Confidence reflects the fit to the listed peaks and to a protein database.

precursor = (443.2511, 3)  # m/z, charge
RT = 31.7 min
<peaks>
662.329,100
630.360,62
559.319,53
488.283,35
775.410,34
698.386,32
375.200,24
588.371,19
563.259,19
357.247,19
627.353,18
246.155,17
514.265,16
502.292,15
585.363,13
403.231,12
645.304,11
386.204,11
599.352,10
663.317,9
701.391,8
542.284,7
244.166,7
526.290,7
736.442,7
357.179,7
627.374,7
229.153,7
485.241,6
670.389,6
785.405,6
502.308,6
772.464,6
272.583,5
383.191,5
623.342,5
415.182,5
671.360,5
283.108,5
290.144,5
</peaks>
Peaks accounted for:
  246.155 y2
  375.200 y3
  488.283 y4
  559.319 y5
  630.360 y6
  701.391 y7
  514.265 b6
  627.353 b7
  698.386 b8
  599.352 a7
  670.389 a8
  357.179 internal ADGL
Candidate: KAAADGLAAALEAR, probability 99%
Error: +4.4 ppm; Cleavages seen: 7 of 13; Protein match: Oligoendopeptidase F (CCNA_03422, A0A0H3CEW3); Location: 213-226; Taxon: Caulobacter vibrioides; Precursor neutral mass: 1326.731 Da; Residues the ladder does not order: K1-G6, A13-R14

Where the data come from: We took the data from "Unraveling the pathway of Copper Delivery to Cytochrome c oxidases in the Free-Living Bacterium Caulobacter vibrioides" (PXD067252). Species of origin: Caulobacter vibrioides NA1000. Sample conditions: strain: NA1000; material: whole cells. enzyme=trypsin. Instrument | timsTOF Pro.